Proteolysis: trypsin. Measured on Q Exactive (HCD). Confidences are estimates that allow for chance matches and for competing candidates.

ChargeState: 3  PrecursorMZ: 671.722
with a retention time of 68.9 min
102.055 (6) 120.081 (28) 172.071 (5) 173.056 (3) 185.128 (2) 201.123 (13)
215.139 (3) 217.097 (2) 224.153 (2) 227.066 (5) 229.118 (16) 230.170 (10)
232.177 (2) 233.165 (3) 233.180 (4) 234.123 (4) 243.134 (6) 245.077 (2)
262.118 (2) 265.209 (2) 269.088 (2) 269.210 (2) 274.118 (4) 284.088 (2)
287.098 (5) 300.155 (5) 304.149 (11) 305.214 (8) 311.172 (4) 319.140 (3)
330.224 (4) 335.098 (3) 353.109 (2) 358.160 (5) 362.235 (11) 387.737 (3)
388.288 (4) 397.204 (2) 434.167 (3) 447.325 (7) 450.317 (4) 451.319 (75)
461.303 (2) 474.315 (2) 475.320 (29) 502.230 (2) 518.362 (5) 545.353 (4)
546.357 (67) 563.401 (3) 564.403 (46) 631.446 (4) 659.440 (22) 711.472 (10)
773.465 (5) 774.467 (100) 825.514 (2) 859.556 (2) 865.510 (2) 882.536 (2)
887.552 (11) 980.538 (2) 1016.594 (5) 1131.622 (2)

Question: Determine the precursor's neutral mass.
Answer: 2012.144 Da; that is (m/z − 1.00728) times 3.

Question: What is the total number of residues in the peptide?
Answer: 13 residues.

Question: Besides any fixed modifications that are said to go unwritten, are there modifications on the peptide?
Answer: Yes, specifically a TMTpro tag on the N-terminus and a TMTpro tag on K13.

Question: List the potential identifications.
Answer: (tmtpro)-GLALDLEDGNFLK(tmtpro) (0.99)

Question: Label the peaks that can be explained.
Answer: 774.47: b5; 451.32: y1; 546.36: b3; 564.40: y2; 475.32: b2; 120.08: immonium F; 659.44: b4; 229.12: int LD; 201.12: int LD-CO; 362.24: b1; 887.55: b6; 711.47: y3; 305.21: intact tag; 447.33: a2; 102.06: immonium E; 243.13: int LE; 172.07: int GN; 1016.59: b7; 227.07: int ED-H2O; 287.10: int DGN; 358.16: int DLE; 518.36: a3; 300.16: int ALD; 234.12: int NF-CO; 631.45: a4; 173.06: int DG; 215.14: int LE-CO; 319.14: int GNF; 434.17: int DGNF; 1131.62: b8; 262.12: int NF; 185.13: int LA; 245.08: int ED; 859.56: a6; 882.54: y5; 865.51: y5-NH3; 825.51: y4; 980.54: y6-NH3

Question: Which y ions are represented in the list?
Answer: y1, y2, y3, y4 and y5.

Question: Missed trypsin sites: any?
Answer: Zero.